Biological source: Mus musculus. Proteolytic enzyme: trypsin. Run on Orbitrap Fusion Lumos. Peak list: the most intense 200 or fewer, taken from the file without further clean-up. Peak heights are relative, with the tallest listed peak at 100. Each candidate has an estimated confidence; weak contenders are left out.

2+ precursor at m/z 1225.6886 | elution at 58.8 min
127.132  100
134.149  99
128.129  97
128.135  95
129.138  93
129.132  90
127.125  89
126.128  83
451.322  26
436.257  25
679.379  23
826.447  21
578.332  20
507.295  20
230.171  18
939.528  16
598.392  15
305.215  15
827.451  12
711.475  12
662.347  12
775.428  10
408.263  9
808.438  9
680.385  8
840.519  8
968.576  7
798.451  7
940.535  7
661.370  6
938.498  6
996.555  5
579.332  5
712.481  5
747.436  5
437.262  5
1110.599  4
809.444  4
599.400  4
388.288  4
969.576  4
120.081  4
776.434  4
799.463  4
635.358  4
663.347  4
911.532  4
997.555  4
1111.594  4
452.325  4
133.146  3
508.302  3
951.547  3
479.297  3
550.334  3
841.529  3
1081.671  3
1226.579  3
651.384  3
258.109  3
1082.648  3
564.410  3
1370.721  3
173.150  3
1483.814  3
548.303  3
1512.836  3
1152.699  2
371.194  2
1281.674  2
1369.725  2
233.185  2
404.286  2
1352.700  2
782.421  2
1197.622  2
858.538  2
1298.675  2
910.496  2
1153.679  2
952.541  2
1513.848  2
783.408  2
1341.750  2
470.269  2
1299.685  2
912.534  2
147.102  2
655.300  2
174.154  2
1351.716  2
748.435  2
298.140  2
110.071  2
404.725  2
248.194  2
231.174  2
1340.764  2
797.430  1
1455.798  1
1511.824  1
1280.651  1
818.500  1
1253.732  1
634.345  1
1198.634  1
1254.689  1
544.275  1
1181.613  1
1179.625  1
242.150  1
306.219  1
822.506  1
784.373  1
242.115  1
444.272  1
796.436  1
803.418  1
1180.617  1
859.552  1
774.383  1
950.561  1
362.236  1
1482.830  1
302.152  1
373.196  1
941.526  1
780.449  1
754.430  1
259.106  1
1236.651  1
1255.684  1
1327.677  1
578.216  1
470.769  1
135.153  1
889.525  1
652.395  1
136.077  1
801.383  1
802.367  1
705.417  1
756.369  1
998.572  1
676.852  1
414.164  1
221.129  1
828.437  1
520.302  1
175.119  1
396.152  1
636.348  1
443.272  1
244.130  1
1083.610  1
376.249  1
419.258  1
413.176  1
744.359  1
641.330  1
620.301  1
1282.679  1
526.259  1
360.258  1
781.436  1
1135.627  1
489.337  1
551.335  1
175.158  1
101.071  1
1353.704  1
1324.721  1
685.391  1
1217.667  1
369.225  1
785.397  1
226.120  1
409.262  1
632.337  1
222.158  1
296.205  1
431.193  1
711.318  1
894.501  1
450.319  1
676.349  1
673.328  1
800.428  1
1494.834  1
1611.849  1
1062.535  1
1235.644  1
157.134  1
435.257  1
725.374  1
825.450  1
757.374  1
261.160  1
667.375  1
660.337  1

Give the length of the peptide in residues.
17 residues in total.

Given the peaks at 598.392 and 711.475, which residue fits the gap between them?
Spacing 113.083 -> leucine or isoleucine (L/I), residue mass 113.084.

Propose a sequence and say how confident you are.
[TMTpro]-MAATFIGNSTAIQELFK[TMTpro]
Conf.: 99%
Close rivals: n/a

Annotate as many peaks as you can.
reporter ion at 127.132, reporter ion at 134.149, reporter ion at 128.129, reporter ion at 128.135, reporter ion at 129.138, reporter ion at 129.132, reporter ion at 127.125, reporter ion at 126.128, y1 at 451.322, b1 at 436.257, b4 at 679.379, b5 at 826.447, b3 at 578.332, b2 at 507.295, b6 at 939.528, y2 at 598.392, whole tag at 305.215, b5 M+1 at 827.451, y3 at 711.475, a1 at 408.263, b5-H2O at 808.438, b4 M+1 at 680.385, y4 at 840.519, y5 at 968.576, a5 at 798.451, b6 M+1 at 940.535, b4-H2O at 661.370, b7 at 996.555, b3 M+1 at 579.332, y3 M+1 at 712.481, b1 M+1 at 437.262, b8 at 1110.599, b5-H2O M+1 at 809.444, y2 M+1 at 599.400, y5 M+1 at 969.576, immonium F at 120.081, a6 at 911.532, b7 M+1 at 997.555, b8 M+1 at 1111.594, y1 M+1 at 452.325, reporter ion at 133.146, b2 M+1 at 508.302, y5-NH3 at 951.547, a2 at 479.297, a3 at 550.334, y4 M+1 at 841.529, y6 at 1081.671, a4 at 651.384, int QE at 258.109, b11 M+1 at 1370.721, y7 at 1152.699, int IQE at 371.194, b11 at 1369.725, b11-NH3 at 1352.700, b9 at 1197.622, b10 at 1298.675, b10 M+1 at 1299.685, a6 M+1 at 912.534, b11-H2O at 1351.716, b9 M+1 at 1198.634, b9-H2O at 1179.625, int IQ at 242.150, whole tag M+1 at 306.219, y4-H2O at 822.506, y5-H2O at 950.561, int GNS at 259.106, reporter ion at 135.153, int AAT at 244.130, a3 M+1 at 551.335, immonium Q at 101.071, b11-NH3 M+1 at 1353.704, int AAT-H2O at 226.120, a1 M+1 at 409.262, int FI at 261.160

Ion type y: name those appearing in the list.
y1, y2, y3, y4, y5, y6 and y7.

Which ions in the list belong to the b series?
b1, b2, b3, b4, b5, b6, b7, b8, b9, b10 and b11.

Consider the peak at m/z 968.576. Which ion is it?
mz=968.576; ion=y5; description=the last 5 residues (QELFK), charge 1+